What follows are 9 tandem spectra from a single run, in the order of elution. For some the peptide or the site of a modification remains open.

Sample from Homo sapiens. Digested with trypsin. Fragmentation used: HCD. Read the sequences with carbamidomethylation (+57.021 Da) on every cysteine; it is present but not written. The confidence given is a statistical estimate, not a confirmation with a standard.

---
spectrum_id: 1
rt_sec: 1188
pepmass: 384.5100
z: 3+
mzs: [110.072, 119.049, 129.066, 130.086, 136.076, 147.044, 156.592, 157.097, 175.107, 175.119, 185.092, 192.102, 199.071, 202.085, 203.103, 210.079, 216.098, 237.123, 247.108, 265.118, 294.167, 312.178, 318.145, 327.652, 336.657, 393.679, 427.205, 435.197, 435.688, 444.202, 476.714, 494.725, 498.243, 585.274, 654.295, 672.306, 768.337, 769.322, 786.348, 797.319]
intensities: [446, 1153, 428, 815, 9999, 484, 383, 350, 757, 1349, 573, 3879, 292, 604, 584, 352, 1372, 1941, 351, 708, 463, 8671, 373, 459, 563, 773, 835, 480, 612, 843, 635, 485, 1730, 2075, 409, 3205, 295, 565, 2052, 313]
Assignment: YTTNSSADHR
ID confidence: fairly high
Explained intensity: 82%
Labelled peaks: {"110.072": "immonium H", "136.076": "immonium Y", "156.592": "y2(2+)", "175.107": "int(TT-CO)", "175.119": "y1", "185.092": "int(TT-H2O)", "203.103": "int(TT)", "216.098": "int(TN)", "237.123": "a2", "247.108": "b2-H2O", "265.118": "b2", "294.167": "y2-H2O", "312.178": "y2", "327.652": "y6-H2O(2+)", "336.657": "y6(2+)", "393.679": "y7(2+)", "427.205": "y3", "435.197": "y8-H2O(2+)", "435.688": "y8-NH3(2+)", "444.202": "y8(2+)", "494.725": "y9(2+)", "498.243": "y4", "585.274": "y5", "654.295": "y6-H2O", "672.306": "y6", "768.337": "y7-H2O", "769.322": "y7-NH3", "786.348": "y7"}

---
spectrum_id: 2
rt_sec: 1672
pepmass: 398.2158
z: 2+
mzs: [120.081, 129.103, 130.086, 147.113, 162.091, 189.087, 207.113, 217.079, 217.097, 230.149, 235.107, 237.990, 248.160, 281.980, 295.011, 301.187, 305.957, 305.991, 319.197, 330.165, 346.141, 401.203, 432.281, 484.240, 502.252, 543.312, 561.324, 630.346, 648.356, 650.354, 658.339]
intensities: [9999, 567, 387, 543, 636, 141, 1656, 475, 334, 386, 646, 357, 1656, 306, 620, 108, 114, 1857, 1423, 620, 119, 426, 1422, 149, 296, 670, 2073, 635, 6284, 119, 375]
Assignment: FSELATK
ID confidence: high
Explained intensity: 85%
Labelled peaks: {"120.081": "immonium F", "129.103": "y1-H2O", "130.086": "y1-NH3", "147.113": "y1", "207.113": "a2", "217.097": "b2-H2O", "230.149": "y2-H2O", "235.107": "b2", "248.160": "y2", "301.187": "y3-H2O", "319.197": "y3", "330.165": "int(SEL)", "346.141": "b3-H2O", "401.203": "int(SELA)", "432.281": "y4", "543.312": "y5-H2O", "561.324": "y5", "630.346": "y6-H2O", "648.356": "y6"}

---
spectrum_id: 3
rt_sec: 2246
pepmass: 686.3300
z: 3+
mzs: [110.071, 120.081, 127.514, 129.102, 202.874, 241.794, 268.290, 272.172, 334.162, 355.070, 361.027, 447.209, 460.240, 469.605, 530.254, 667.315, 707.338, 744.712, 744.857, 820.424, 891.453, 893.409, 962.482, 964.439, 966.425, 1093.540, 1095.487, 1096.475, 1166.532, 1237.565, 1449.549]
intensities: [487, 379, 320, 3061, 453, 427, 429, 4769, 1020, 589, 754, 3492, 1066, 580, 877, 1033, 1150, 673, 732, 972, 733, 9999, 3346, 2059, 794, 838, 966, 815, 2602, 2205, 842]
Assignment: KFN(+0.98)STQIAAMAPEHEEPR
ID confidence: medium
Also possible: KFNSTQ(+0.98)IAAMAPEHEEPR (very low)
The peaks do not settle the modification site.
Labelled peaks (top candidate): {"110.071": "immonium H", "120.081": "immonium F", "272.172": "y2", "334.162": "y5(2+)", "447.209": "y7(2+)", "530.254": "y4", "667.315": "y5", "707.338": "b6", "820.424": "b7", "891.453": "b8", "893.409": "y7", "962.482": "b9", "964.439": "y8", "1093.540": "b10", "1095.487": "y9", "1166.532": "y10", "1237.565": "y11"}

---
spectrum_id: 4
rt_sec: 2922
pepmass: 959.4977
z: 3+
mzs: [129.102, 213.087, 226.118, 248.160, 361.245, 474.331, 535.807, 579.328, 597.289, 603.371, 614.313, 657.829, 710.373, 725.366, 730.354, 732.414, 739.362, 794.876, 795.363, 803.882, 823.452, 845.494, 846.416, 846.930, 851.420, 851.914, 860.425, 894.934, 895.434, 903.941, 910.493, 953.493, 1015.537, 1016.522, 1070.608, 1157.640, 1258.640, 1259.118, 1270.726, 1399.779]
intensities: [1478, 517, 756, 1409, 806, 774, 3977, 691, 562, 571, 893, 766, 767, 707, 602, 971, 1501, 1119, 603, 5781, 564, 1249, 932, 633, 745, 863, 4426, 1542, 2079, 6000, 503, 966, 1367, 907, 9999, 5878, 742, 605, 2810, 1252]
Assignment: KKEVKEEGSPDSYELSPQLEELITK
ID confidence: high
Explained intensity: 93%
Labelled peaks: {"129.102": "b2(2+)", "213.087": "int(PD)", "226.118": "int(PQ)", "248.160": "y2", "361.245": "y3", "474.331": "y4", "535.807": "y9(2+)", "579.328": "y10(2+)", "597.289": "int(PQLEE)", "603.371": "y5", "614.313": "b11(2+)", "657.829": "b12(2+)", "710.373": "int(PQLEEL)", "730.354": "b13-H2O(2+)", "732.414": "y6", "739.362": "b13(2+)", "794.876": "b14-H2O(2+)", "795.363": "b14-NH3(2+)", "803.882": "b14(2+)", "845.494": "y7", "851.420": "b15-H2O(2+)", "851.914": "b15-NH3(2+)", "860.425": "b15(2+)", "894.934": "b16-H2O(2+)", "895.434": "b16-NH3(2+)", "903.941": "b16(2+)", "910.493": "b8-H2O", "953.493": "p-H2O(3+)", "1015.537": "b9", "1070.608": "y9", "1157.640": "y10", "1270.726": "y11", "1399.779": "y12"}

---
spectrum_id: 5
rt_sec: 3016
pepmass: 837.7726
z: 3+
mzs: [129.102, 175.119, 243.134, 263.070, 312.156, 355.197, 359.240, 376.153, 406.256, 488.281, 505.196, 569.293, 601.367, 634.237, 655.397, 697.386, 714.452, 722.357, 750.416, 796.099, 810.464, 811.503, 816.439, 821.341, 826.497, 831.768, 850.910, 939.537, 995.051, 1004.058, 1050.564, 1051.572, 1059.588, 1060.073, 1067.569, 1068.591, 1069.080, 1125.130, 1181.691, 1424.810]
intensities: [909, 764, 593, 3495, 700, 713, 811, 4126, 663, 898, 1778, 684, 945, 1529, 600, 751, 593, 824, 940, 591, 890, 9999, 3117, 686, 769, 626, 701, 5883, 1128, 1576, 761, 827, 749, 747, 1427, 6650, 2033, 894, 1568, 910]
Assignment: M(+15.99)DLEEPEKVDKLQEPLLEALR
ID confidence: high
Explained intensity: 77%
Labelled peaks: {"175.119": "y1", "243.134": "int(LE)", "263.070": "b2", "312.156": "b3-CH4SO", "355.197": "int(PEK)", "359.240": "y3", "376.153": "b3", "406.256": "y7(2+)", "488.281": "y4", "505.196": "b4", "569.293": "int(PEKVD)", "601.367": "y5", "634.237": "b5", "655.397": "y11(2+)", "697.386": "int(PEKVDK)", "714.452": "y6", "722.357": "b12(2+)", "750.416": "y19(3+)", "811.503": "y7", "816.439": "p-CH4SO(3+)", "826.497": "y14(2+)", "831.768": "p-H2O(3+)", "850.910": "b14(2+)", "939.537": "y16(2+)", "995.051": "y17-H2O(2+)", "1004.058": "y17(2+)", "1051.572": "y9-NH3", "1060.073": "y18-NH3(2+)", "1125.130": "y19(2+)", "1181.691": "y10", "1424.810": "y12"}

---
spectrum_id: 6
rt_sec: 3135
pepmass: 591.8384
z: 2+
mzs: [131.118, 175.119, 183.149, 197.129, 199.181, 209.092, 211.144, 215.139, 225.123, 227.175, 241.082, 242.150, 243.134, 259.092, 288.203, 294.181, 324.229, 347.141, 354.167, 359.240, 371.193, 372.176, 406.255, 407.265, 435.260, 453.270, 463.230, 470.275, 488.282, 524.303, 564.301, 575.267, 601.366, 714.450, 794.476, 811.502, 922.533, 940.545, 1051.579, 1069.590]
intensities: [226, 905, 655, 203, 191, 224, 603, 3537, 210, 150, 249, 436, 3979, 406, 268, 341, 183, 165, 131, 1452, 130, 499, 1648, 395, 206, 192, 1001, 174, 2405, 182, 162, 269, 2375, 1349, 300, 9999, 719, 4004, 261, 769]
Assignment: LQ(+0.98)EPLLEALR
ID confidence: high
Explained intensity: 91%
Labelled peaks: {"175.119": "y1", "183.149": "int(PL-CO)", "199.181": "int(LL-CO)", "211.144": "int(PL)", "215.139": "a2", "225.123": "b2-H2O", "227.175": "int(LL)", "241.082": "int(Q(+0.98)E-H2O)", "243.134": "b2", "259.092": "int(Q(+0.98)E)", "288.203": "y2", "324.229": "int(PLL)", "354.167": "b3-H2O", "359.240": "y3", "372.176": "b3", "406.255": "y7(2+)", "453.270": "int(EPLL)", "470.275": "y4-H2O", "488.282": "y4", "564.301": "b5-H2O", "601.366": "y5", "714.450": "y6", "794.476": "y7-NH3", "811.502": "y7", "922.533": "y8-H2O", "940.545": "y8", "1051.579": "y9-H2O", "1069.590": "y9"}

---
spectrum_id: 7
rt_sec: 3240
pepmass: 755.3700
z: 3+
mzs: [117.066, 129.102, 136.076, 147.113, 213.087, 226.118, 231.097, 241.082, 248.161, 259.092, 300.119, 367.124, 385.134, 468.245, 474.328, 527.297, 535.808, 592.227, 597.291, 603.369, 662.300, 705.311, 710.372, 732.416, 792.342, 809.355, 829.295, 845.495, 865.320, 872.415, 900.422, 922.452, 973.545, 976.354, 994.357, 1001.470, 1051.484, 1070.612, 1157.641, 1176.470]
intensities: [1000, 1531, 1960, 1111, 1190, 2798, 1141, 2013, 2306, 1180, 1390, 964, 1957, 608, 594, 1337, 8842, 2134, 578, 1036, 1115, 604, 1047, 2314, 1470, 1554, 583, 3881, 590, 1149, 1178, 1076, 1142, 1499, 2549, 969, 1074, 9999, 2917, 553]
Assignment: EEGSPDSYELSPQLEELITK
ID confidence: fairly high
Explained intensity: 82%
Labelled peaks: {"129.102": "y1-H2O", "136.076": "immonium Y", "147.113": "y1", "213.087": "int(PD)", "226.118": "int(PQ)", "231.097": "a2", "241.082": "b2-H2O", "248.161": "y2", "259.092": "b2", "300.119": "int(SPD)", "385.134": "b4-H2O", "468.245": "int(PQLE)", "474.328": "y4", "527.297": "y9-NH3(2+)", "535.808": "y9(2+)", "592.227": "int(PDSYE)", "597.291": "int(PQLEE)", "603.369": "y5", "705.311": "int(PDSYEL)", "710.372": "int(PQLEEL)", "732.416": "y6", "845.495": "y7", "865.320": "b8", "976.354": "b9-H2O", "994.357": "b9", "1070.612": "y9", "1157.641": "y10", "1176.470": "b11-H2O"}

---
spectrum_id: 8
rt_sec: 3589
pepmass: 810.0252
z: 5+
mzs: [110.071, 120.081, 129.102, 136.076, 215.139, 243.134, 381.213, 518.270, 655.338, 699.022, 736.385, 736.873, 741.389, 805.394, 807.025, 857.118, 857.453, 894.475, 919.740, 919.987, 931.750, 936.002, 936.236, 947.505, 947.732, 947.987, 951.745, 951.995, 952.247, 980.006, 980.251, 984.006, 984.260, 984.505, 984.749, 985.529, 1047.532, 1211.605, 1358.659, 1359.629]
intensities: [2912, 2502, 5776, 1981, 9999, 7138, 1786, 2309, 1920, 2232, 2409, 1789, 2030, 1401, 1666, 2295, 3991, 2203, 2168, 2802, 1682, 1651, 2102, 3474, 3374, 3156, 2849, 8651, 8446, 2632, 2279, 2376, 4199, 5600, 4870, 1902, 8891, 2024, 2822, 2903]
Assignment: LEETM(+15.99)TMLKSAIIFSIKPLQFHIFAEDQLHHSFK
ID confidence: low
Also possible: LEETMTM(+15.99)LKSAIIFSIKPLQFHIFAEDQLHHSFK (low)
The peaks do not settle the modification site.
Labelled peaks (top candidate): {"110.071": "immonium H", "120.081": "immonium F", "129.102": "y1-H2O", "215.139": "a2", "243.134": "b2", "381.213": "y3", "518.270": "y4", "655.338": "y5", "741.389": "y18(3+)", "857.118": "y21(3+)", "857.453": "y21(3+) iso1", "1047.532": "y17(2+)", "1358.659": "y11"}

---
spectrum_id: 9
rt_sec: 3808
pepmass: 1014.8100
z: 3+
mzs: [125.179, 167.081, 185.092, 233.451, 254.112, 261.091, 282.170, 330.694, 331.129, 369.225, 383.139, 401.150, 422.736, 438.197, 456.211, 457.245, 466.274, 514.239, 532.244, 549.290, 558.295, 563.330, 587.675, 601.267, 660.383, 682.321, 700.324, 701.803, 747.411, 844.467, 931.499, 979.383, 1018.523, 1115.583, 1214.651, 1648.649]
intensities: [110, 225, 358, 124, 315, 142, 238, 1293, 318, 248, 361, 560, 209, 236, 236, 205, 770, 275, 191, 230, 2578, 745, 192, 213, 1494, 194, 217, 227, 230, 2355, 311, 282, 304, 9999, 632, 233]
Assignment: EMASLSVETQSTSSEEMVPSSPSPPPPPR as its M+1 isotope
ID confidence: fairly high
Explained intensity: 90%
Labelled peaks: {"167.081": "int(PS-H2O)", "185.092": "int(PS)", "261.091": "b2", "282.170": "y5(2+)", "330.694": "y6(2+)", "369.225": "y3", "401.150": "b4-H2O", "422.736": "y8(2+)", "456.211": "int(PSSPS)", "457.245": "y9-H2O(2+)", "466.274": "y4", "514.239": "b5-H2O", "532.244": "b5", "549.290": "y11-H2O(2+)", "558.295": "y11(2+)", "563.330": "y5", "601.267": "b6-H2O", "660.383": "y6", "700.324": "b7-H2O", "747.411": "y7", "844.467": "y8", "931.499": "y9", "1018.523": "y10", "1115.583": "y11", "1214.651": "y12"}